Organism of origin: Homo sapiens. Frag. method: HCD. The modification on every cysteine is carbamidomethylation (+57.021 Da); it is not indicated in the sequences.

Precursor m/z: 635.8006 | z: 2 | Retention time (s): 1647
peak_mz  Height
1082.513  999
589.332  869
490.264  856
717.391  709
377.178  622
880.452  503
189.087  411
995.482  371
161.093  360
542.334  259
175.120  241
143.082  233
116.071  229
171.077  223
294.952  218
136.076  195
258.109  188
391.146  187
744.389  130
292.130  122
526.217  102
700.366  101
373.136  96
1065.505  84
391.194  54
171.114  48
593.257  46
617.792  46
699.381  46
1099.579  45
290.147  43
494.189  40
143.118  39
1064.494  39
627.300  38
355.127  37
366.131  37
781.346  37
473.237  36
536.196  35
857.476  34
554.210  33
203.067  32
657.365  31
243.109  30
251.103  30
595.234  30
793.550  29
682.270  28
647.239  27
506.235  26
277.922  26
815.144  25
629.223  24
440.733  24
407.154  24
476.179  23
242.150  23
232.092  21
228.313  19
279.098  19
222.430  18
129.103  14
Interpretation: STSDYQVISDR (99%)
Mods: none | Theoretical neutral mass: 1269.5837 Da | Intensity explained: 80% | Backbone bonds with an ion: 9 of 10
Labelled peaks: 136.076 Y immonium; 161.093 a2; 171.077 b2-18; 175.120 y1; 189.087 b2; 203.067 SD internal; 251.103 DY-28 internal; 258.109 b3-18; 279.098 DY internal; 290.147 y2; 292.130 YQ internal; 366.131 SDY internal; 373.136 b4-18; 377.178 y3; 391.146 b4; 407.154 DYQ internal; 440.733 y7^2; 473.237 y4-17; 490.264 y4; 494.189 SDYQ internal; 526.217 a5; 536.196 b5-18; 554.210 b5; 589.332 y5; 682.270 b6; 699.381 y6-18; 700.366 y6-17; 717.391 y6; 781.346 b7; 880.452 y7; 995.482 y8; 1064.494 y9-18; 1082.513 y9